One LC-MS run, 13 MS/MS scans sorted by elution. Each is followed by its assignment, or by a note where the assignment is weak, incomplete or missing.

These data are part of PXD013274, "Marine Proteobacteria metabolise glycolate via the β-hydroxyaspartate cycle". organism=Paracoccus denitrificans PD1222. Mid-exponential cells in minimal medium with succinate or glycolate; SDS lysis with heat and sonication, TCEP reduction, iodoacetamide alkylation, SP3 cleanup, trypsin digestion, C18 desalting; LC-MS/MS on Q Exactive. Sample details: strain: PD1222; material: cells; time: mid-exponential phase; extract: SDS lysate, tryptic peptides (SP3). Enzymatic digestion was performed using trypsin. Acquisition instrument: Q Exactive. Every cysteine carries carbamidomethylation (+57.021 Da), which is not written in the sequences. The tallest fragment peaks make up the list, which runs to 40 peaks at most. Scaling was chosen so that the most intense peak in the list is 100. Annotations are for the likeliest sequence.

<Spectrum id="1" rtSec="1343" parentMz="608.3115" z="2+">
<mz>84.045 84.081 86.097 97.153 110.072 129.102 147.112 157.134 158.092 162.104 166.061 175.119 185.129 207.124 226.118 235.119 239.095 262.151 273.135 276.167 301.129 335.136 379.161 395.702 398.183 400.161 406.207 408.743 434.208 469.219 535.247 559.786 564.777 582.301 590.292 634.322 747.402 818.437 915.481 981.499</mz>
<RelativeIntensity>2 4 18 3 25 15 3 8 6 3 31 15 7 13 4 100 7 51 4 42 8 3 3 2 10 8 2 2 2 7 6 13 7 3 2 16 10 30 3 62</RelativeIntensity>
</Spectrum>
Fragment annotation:
86.097: immonium L/I
110.072: immonium H
157.134: int. AI-CO
158.092: y1-NH3
175.119: y1
185.129: int. AI
207.124: a2
235.119: b2
262.151: y2
273.135: int. HY-CO
301.129: int. HY
398.183: b3
469.219: b4
535.247: y5
559.786: y10^2
582.301: b5
634.322: y6
747.402: y7
818.437: y8
981.499: y9
Rank 1: PHYAIVASDSR
Reliability: confident
Measured neutral mass: 1214.608 Da

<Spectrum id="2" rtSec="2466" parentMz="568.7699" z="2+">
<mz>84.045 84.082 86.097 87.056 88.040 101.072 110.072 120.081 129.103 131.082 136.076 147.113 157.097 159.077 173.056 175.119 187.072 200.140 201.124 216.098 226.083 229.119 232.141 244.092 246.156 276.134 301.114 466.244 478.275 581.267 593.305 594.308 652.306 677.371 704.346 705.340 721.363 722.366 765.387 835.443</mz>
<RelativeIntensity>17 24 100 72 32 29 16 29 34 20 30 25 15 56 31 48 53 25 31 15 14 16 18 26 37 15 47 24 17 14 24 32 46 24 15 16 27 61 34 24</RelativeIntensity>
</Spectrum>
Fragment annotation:
84.045: immonium Q-NH3
86.097: immonium L/I
88.040: a1
101.072: immonium Q
120.081: immonium F
173.056: b2
175.119: y1
216.098: a3
226.083: b3-H2O
232.141: y2
244.092: b3
466.244: y4
581.267: y5
652.306: y6
765.387: y7
Rank 1: DGAQLADFSGR
Reliability: confident
Measured neutral mass: 1135.525 Da

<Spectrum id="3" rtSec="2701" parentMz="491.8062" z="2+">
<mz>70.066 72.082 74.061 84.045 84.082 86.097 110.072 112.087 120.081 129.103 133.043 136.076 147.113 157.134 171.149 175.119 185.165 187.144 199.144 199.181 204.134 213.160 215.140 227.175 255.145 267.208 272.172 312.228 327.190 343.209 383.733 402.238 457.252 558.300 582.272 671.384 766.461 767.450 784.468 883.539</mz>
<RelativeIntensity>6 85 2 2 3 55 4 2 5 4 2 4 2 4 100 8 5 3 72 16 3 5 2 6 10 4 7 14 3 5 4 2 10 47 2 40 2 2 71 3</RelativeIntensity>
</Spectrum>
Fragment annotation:
70.066: immonium P
72.082: immonium V
74.061: immonium T
86.097: immonium L/I
112.087: immonium R-NH3
171.149: a2
175.119: y1
185.165: int. VL-CO
187.144: int. LT-CO
199.144: b2
199.181: int. LL-CO
213.160: int. VL
215.140: int. LT
227.175: int. LL
255.145: y2-NH3
272.172: y2
312.228: b3
327.190: y6-H2O^2
343.209: y3
383.733: y7-H2O^2
457.252: y4
558.300: y5
671.384: y6
766.461: y7-H2O
784.468: y7
883.539: y8
Rank 1: VVLLTNAPR
Reliability: confident
Measured neutral mass: 981.598 Da

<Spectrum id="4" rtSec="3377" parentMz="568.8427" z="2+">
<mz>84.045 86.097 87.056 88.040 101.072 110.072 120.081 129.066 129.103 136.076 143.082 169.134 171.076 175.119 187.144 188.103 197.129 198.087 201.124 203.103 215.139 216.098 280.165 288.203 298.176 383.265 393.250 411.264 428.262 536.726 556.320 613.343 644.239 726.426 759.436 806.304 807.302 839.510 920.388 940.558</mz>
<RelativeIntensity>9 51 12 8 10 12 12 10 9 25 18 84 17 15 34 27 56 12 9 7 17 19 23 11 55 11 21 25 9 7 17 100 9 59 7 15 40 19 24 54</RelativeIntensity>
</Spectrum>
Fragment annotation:
86.097: immonium L/I
101.072: int. GA-CO
129.066: int. GA
169.134: a2
175.119: y1
187.144: int. TL-CO
197.129: b2
201.124: int. VT
215.139: int. TL
280.165: b3-H2O
298.176: b3
383.265: a4
393.250: b4-H2O
411.264: b4
428.262: y4
556.320: y6
613.343: y7
726.426: y8
839.510: y9
940.558: y10
Rank 1: PVTLIGGAPVGR
Reliability: confident
Measured neutral mass: 1135.671 Da

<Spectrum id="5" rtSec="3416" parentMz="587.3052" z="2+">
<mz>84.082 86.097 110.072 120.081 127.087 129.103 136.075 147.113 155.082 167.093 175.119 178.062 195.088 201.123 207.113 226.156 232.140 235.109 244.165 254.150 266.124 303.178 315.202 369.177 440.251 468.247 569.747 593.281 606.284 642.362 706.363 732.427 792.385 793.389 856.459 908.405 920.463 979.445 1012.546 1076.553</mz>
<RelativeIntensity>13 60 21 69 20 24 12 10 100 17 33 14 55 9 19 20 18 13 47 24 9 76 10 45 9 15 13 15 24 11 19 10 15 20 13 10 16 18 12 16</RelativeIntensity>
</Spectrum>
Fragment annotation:
84.082: immonium K-NH3
86.097: immonium L/I
127.087: a2
129.103: y1-H2O
147.113: y1
155.082: b2
226.156: a3
244.165: y2
254.150: b3
315.202: y3
369.177: b4
440.251: a5
468.247: b5
593.281: y5
642.362: y6-CH4SO
706.363: y6
856.459: y8-CH4SO
920.463: y8
1012.546: y10-CH4SO
1076.553: y10
Rank 1: PGVDVIMM[+15.9949]APK
Reliability: possible
Other possibilities: PGVDVIM[+15.9949]MAPK, possible
Positional isomers that this scan does not fully resolve.
Measured neutral mass: 1172.596 Da

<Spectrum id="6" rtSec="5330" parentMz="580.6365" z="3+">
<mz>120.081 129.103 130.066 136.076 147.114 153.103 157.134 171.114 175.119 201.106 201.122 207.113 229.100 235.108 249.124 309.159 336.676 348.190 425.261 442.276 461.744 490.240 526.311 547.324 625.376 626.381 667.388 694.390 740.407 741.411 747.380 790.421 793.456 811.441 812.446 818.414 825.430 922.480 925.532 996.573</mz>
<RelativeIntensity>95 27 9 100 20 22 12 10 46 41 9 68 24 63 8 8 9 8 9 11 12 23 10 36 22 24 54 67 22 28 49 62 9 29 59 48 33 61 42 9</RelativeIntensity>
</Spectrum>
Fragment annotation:
120.081: immonium F
175.119: y1
336.676: b6-H2O^2
348.190: int. FLS
442.276: y4-H2O
461.744: y8^2
490.240: b4
547.324: y5
694.390: y6
747.380: b7
790.421: a8
818.414: b8
825.430: y7
922.480: y8
Rank 1: RDAFLSGAPMFSTLAR
Reliability: probable
Measured neutral mass: 1738.888 Da

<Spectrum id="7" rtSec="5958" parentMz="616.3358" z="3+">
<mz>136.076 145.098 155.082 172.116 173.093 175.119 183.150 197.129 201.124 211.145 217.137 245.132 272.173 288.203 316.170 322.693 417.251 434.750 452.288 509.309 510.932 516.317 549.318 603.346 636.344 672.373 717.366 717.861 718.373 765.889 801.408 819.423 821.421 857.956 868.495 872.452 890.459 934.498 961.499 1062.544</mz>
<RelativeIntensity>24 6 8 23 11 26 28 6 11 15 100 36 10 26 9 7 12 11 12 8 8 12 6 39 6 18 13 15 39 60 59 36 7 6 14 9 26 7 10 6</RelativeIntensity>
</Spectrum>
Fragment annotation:
136.076: immonium Y
145.098: int. TA-CO
155.082: int. TA-H2O
173.093: int. TA
175.119: y1
183.150: a2
211.145: b2
288.203: y2
417.251: y3
452.288: b4
509.309: b5
516.317: y4
603.346: y5
672.373: b6
718.373: y6
801.408: y7-H2O
819.423: y7
868.495: b8-H2O
872.452: y8-H2O
890.459: y8
961.499: y9
1062.544: y10
Rank 1: PILQGYLTAATDSVEIR
Reliability: confident
Measured neutral mass: 1845.986 Da

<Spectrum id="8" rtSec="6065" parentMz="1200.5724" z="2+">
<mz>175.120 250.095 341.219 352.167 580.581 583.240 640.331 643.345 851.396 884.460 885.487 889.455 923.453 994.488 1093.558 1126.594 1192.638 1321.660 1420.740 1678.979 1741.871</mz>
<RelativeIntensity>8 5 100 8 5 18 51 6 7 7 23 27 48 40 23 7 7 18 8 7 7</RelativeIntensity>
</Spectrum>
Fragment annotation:
341.219: y3
352.167: b3
583.240: int. PADPSD
640.331: y6
851.396: b8
923.453: y9
994.488: y10
1093.558: y11
1192.638: y12
1321.660: y13
1420.740: y14
Rank 1: GFFAEEGLEVEVVAPADPSDPPK
Reliability: probable
Measured neutral mass: 2399.130 Da

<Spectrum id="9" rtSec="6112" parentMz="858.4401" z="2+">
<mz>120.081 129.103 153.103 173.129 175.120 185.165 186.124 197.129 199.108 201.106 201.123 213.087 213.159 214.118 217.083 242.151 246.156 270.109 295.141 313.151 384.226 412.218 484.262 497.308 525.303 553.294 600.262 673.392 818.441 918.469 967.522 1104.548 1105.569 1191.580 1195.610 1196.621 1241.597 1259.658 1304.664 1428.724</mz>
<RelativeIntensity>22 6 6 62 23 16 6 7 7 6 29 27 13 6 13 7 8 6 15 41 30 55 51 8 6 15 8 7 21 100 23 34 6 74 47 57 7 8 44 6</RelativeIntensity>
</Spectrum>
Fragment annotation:
120.081: immonium F
173.129: int. LS-CO
175.120: y1
185.165: int. VL-CO
186.124: int. NV-CO
199.108: b2
201.123: int. LS
213.159: int. VL
214.118: int. NV
246.156: y2
295.141: b3-H2O
313.151: b3
384.226: a4
412.218: b4
497.308: a5
525.303: b5
918.469: y8
1104.548: y9
1191.580: y10
1304.664: y11
Rank 1: PTNVLSWPAVEFEAR
Reliability: confident
Measured neutral mass: 1714.866 Da

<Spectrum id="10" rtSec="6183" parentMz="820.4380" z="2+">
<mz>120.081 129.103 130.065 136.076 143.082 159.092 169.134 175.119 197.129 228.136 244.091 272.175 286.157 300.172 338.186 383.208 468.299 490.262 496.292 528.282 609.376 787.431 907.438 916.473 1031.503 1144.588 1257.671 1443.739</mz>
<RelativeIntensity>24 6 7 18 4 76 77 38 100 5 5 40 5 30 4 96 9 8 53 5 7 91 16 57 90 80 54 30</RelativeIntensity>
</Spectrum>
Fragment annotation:
159.092: immonium W
169.134: a2
175.119: y1
197.129: b2
272.175: int. WL-CO
286.157: int. VW
300.172: int. WL
383.208: b3
468.299: a4
490.262: y4
496.292: b4
528.282: int. WLLD
609.376: b5
787.431: y7
916.473: y8
1031.503: y9
1144.588: y10
1257.671: y11
1443.739: y12
Rank 1: PVWLLDEPTVSLDR
Reliability: confident
Measured neutral mass: 1638.861 Da

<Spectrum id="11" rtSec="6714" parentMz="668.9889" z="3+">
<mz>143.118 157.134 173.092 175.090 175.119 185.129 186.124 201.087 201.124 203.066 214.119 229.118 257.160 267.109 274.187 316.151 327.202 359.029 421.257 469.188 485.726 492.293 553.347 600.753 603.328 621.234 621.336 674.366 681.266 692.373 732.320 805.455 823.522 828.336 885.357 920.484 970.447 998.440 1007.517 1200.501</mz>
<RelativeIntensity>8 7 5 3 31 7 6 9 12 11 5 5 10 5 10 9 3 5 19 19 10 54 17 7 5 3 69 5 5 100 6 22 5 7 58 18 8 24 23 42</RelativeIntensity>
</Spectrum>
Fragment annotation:
157.134: int. LA-CO
173.092: int. AE-CO
175.090: a2
175.119: y1
185.129: int. LA
201.087: int. AE
201.124: int. IS
203.066: int. SD
229.118: int. DL
257.160: y2-NH3
267.109: int. EH
274.187: y2
316.151: int. ISD
421.257: y3
469.188: b4
492.293: y4
600.753: b11^2
603.328: y5-H2O
621.336: y5
674.366: y6-H2O
681.266: b6
692.373: y6
805.455: y7
828.336: b7
885.357: b8
920.484: y8
970.447: a9
998.440: b9
1007.517: y9
1200.501: b11
Rank 1: AMEHPDFGISDLAEAFVR
Reliability: confident
Measured neutral mass: 2003.945 Da

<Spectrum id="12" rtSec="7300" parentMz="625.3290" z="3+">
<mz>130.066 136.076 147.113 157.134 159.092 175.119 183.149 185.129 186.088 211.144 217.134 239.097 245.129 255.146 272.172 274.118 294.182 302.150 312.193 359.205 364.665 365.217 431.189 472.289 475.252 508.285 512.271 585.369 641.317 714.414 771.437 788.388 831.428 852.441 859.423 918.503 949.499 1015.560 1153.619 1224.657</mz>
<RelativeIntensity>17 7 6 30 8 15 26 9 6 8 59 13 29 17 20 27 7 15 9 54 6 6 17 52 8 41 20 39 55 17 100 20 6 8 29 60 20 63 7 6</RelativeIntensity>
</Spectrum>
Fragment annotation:
175.119: y1
183.149: a2
211.144: b2
217.134: int. PF-CO
245.129: int. PF
255.146: y2-NH3
272.172: y2
294.182: b3-H2O
302.150: int. PFG
312.193: b3
359.205: y3
365.217: b4-H2O
472.289: y4
508.285: y9^2
512.271: b5
585.369: y5
641.317: b6
714.414: y6
771.437: y7
788.388: b7
831.428: a8
859.423: b8
918.503: y8
1015.560: y9
Rank 1: PITAEEFAPFGELLSPR
Reliability: confident
Measured neutral mass: 1872.965 Da

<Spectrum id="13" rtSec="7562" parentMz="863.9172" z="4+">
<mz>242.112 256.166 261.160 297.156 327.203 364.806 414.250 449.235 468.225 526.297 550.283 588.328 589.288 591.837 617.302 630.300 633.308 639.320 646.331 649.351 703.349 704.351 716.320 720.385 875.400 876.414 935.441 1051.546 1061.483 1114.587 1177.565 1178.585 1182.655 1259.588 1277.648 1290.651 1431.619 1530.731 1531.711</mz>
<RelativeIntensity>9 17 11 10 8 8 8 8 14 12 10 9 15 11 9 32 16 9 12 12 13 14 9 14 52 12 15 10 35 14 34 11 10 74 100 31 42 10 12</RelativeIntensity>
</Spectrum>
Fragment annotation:
261.160: int. LF
468.225: b9^2
588.328: y4
589.288: b11^2
630.300: y10^2
633.308: int. PSGMLF
703.349: y5
716.320: y12^2
875.400: y7
935.441: b9
1061.483: y8
1177.565: b11
1259.588: y10
1290.651: b12
1431.619: y12
Rank 1: PGAWTDHGLLELPSGMLFVGDPTWGDDYHIR
Reliability: probable
Measured neutral mass: 3451.640 Da